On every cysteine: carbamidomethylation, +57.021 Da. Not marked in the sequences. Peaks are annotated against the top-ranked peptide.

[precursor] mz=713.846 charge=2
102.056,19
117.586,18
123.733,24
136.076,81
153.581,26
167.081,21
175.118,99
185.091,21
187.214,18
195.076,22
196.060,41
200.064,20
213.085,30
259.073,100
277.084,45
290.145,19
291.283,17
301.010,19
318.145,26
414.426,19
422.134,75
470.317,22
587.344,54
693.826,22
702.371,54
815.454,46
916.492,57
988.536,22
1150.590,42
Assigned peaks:
- y_1, 175.118
- y_2, 290.145
- y_5, 587.344
- y_6, 702.371
- y_7, 815.454
- y_8, 916.492
- y_10, 1150.590
- b_2, 277.084
- b_2-CH4SO, 213.085
- b_2-H2O, 259.073
- b_3-H2O, 422.134
- a_1, 102.056
- imm(Y), 136.076
Suggested sequence: EM(+15.99)YATIDALIDR 99%
Monoisotopic mass: 1425.6810 Da | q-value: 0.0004 | Observed mass: 1425.677 Da | Residues whose order the peaks leave open: E1-M2, Y3-A4, A8-I10

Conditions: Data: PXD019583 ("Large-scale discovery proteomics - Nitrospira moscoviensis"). Species: Nitrospira moscoviensis. Sample details: run type: fraction series; strain: M-1; genome: NZ_CP011801.1; material: cells; medium: NOB mineral salts medium with nitrite; setting: membrane bioreactor, steady state; extract: soluble protein fraction, high pH reversed-phase fractionated; fraction: high pH fraction 3. Cleaved with trypsin. Instrument | Q Exactive.